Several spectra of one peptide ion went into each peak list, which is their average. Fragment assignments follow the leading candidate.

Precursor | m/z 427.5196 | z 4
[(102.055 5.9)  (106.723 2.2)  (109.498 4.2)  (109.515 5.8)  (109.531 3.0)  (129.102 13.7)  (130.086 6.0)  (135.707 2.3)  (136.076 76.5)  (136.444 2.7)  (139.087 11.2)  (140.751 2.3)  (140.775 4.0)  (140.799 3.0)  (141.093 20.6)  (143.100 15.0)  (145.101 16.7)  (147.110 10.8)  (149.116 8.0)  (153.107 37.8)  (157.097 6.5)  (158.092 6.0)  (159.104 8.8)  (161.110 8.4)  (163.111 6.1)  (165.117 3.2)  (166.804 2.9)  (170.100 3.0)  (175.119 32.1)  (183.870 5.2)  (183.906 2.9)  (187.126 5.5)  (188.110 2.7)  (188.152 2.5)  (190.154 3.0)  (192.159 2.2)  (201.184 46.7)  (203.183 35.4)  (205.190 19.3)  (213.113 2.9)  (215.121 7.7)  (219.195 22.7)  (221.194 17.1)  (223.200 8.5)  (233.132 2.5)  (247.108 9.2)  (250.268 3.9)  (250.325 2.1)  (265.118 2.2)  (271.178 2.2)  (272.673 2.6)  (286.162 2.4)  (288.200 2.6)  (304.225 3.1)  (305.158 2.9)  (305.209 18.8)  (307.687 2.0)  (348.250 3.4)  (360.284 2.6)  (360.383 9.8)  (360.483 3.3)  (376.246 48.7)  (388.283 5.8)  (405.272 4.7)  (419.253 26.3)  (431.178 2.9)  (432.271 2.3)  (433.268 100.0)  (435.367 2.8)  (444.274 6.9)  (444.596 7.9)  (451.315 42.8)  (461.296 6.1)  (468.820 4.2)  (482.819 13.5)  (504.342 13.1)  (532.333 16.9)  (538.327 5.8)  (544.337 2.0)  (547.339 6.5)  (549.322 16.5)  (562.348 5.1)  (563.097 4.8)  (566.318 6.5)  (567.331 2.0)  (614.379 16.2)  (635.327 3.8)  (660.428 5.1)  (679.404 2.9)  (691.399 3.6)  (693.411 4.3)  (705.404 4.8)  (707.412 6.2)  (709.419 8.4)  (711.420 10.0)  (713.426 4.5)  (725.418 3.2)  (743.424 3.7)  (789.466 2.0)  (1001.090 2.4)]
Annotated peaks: [(451.315, "y1"), (614.379, "y2"), (307.687, "y2^2"), (743.424, "y3"), (376.246, "b1"), (433.268, "b2"), (532.333, "b3"), (482.819, "b4^2"), (547.339, "b5^2"), (725.418, "y3-H2O"), (538.327, "b5-H2O^2"), (348.250, "a1"), (405.272, "a2"), (504.342, "a3"), (102.055, "imm. E"), (136.076, "imm. Y"), (305.209, "intact tag")]
Proposed peptide: [+304.2054]-AGVK[+304.2054]EYK[+304.2054] (almost certain)
Elemental formula: C57[13C]21H131N18[15N]3O20; Intensity explained: 37%; From protein: Ribulose bisphosphate carboxylase large chain (rbcL, O03042); Position in protein: 15-21; Order not shown by the fragments: none

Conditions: Sample species: Arabidopsis thaliana. For these spectra the fragmentation method was HCD.